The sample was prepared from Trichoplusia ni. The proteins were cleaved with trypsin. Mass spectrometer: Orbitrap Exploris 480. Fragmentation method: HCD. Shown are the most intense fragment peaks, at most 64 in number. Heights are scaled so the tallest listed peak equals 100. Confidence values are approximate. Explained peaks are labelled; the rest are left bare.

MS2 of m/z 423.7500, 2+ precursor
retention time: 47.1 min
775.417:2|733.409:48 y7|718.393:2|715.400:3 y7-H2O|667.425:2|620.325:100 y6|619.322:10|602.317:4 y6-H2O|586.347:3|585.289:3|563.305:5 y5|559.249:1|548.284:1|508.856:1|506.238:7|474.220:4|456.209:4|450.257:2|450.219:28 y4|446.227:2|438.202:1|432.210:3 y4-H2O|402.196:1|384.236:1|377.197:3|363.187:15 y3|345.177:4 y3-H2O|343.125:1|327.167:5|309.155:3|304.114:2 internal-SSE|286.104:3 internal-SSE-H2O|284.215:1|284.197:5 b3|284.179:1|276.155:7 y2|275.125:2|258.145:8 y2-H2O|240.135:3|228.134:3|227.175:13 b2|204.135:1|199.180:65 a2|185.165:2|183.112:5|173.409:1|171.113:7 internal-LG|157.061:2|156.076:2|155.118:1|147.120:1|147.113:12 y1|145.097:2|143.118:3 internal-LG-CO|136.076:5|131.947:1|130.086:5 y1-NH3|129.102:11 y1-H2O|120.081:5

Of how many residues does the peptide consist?
Residue count: 8.

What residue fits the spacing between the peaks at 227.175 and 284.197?
The two peaks differ by 57.022; this matches glycine (G), residue mass 57.021.

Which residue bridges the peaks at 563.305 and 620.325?
A residue mass of 57.021, that of glycine (G), matches the observed gap of 57.020.

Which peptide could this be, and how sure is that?
ILGISSEK, probability 99%